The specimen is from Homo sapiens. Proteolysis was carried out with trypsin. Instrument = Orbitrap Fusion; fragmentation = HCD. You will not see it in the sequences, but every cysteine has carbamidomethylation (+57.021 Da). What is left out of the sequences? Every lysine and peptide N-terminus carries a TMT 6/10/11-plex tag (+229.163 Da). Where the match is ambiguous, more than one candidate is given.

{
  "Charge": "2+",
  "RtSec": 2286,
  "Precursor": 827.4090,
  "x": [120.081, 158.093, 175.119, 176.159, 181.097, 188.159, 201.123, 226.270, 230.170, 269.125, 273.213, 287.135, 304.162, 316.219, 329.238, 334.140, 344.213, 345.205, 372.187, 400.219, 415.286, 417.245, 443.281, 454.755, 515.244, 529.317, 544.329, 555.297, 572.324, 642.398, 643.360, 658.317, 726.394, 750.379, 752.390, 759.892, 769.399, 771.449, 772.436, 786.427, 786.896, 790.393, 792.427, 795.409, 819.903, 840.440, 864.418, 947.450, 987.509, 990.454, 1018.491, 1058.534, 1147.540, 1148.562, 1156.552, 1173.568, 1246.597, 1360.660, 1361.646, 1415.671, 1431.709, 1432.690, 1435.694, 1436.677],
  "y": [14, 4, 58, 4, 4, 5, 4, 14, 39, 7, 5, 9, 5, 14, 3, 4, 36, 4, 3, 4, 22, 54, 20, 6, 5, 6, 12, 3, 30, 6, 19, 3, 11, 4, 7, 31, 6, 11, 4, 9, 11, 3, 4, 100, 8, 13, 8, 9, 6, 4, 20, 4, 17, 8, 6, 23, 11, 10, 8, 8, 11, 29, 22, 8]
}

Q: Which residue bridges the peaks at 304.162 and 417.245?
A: Difference 113.083, in line with leucine or isoleucine (L/I) (residue mass 113.084).

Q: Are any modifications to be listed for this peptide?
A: Yes, report oxidation on M5.

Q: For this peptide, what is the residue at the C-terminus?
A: Arginine [R].

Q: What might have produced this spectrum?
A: NVEAM[+15.9949]NFADIER, probability 99%

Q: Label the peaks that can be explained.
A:
y_1 +R: 175.12
y_2 +E: 304.16
y_3 +I: 417.25
y_6 +FAD: 750.38
y_7 +N: 864.42
b_1 +N: 344.21
b_2 +V: 443.28
b_3 +E: 572.32
b_4 +A: 643.36
b_5 +M[+15.9949]: 790.39
y_1-NH3: 158.09
y_2-NH3: 287.14
y_3-NH3: 400.22
y_4-NH3: 515.24
y_8-CH4SO: 947.45
y_9-CH4SO: 1018.49
y_10-CH4SO: 1147.54
y_11-CH4SO: 1246.60
b_3-NH3: 555.30
b_5-CH4SO: 726.39
b_6-CH4SO: 840.44
b_7-CH4SO: 987.51
b_9-CH4SO: 1173.57
a_1: 316.22
a_2: 415.29
a_3: 544.33
parent-CH4SO 2+: 795.41
int. FAD: 334.14
F immonium: 120.08
tag ion: 230.17

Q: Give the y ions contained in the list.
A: y1, y2, y3, y6 and y7.

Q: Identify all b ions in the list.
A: b1, b2, b3, b4 and b5.

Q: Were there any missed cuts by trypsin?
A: Count: 0.

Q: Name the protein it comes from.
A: Dihydrolipoyllysine-residue succinyltransferase component of 2-oxoglutarate dehydrogenase complex, mitochondrial (DLST, P36957), residues 334 to 345.